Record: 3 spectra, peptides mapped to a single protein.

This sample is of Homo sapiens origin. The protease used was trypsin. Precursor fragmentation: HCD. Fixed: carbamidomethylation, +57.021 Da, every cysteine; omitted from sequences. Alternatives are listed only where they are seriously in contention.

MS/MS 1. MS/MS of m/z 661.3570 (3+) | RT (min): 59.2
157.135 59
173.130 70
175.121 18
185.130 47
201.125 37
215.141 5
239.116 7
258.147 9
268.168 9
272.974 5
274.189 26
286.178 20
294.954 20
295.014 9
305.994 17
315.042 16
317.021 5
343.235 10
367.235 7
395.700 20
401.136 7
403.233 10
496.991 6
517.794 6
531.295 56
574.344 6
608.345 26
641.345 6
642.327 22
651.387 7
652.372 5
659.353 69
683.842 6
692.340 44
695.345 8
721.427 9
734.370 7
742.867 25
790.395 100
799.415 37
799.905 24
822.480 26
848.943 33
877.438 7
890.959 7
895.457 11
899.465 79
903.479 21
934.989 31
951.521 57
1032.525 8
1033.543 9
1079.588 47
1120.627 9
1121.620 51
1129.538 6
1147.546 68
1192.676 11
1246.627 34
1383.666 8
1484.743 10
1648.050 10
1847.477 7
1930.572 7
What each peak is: 157.14 (a2), 173.13 (int TV-CO), 175.12 (y1), 185.13 (b2), 201.13 (int TV), 215.14 (int IT), 239.12 (int TH), 268.17 (b3-H2O), 274.19 (y2), 286.18 (b3), 367.24 (b4-H2O), 395.70 (y6^2), 403.23 (y3), 531.30 (y4), 641.35 (y5-H2O), 642.33 (y5-NH3), 659.35 (y5), 692.34 (y11^2), 742.87 (y12^2), 790.40 (y6), 799.42 (y13^2), 848.94 (y14^2), 890.96 (y15-NH3^2), 895.46 (b16-H2O^2), 899.47 (y15^2), 903.48 (y7), 934.99 (y16^2), 1032.53 (y8), 1079.59 (b10), 1129.54 (y9-H2O), 1147.55 (y9), 1192.68 (b11), 1246.63 (y10), 1383.67 (y11), 1484.74 (y12)
Sequence: LATVITHVDEIMQQEVR
Chance of being right: 0.99

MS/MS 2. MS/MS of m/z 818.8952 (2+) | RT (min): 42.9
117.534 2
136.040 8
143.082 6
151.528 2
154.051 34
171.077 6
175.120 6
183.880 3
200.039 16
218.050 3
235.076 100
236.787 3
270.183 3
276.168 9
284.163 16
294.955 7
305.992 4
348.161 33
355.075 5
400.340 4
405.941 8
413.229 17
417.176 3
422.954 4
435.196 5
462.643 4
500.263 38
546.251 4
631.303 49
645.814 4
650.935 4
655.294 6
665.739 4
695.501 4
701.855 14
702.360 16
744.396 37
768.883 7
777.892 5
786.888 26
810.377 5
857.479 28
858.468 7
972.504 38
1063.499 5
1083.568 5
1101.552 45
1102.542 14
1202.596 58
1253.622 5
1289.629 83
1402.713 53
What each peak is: 171.08 (b2-CH4SO), 175.12 (y1), 235.08 (b2), 276.17 (y2), 284.16 (b3-CH4SO), 348.16 (b3), 413.23 (y3), 435.20 (b4), 500.26 (y4), 631.30 (y5), 701.86 (y12^2), 702.36 (y12^2+i), 744.40 (y6), 810.38 (parent-NH3^2), 857.48 (y7), 972.50 (y8), 1101.55 (y9), 1202.60 (y10), 1289.63 (y11), 1402.71 (y12)
Sequence: SM[+15.9949]LSTEDLLMSHTR
Chance of being right: 0.99

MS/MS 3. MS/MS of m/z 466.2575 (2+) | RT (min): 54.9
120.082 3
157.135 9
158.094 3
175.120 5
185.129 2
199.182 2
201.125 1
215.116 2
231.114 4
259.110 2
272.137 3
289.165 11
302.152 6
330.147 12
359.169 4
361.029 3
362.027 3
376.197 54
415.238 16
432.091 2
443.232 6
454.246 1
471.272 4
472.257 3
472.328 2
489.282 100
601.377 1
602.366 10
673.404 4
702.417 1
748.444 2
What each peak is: 120.08 (F immonium), 157.14 (int AI-CO), 158.09 (y1-NH3), 175.12 (y1), 185.13 (int AI), 201.13 (int LS), 215.12 (y2-NH3), 231.11 (a2), 259.11 (b2), 272.14 (y3-NH3), 289.17 (y3), 302.15 (a3), 330.15 (b3), 359.17 (y4-NH3), 376.20 (y4), 415.24 (a4), 443.23 (b4), 471.27 (y5-H2O), 472.26 (y5-NH3), 489.28 (y5), 602.37 (y6), 673.40 (y7)
Sequence: [-17.0265]-QFAILSGGR
Chance of being right: 0.99

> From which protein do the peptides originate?
Probable guanine nucleotide exchange factor MCF2L2 (MCF2L2, Q86YR7).

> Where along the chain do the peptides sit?
LATVITHVDEIMQQEVR (18-34), QFAILSGGR (48-56), SMLSTEDLLMSHTR (232-245).

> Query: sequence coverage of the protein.
The covered part amounts to 40 of 1114 residues (4%).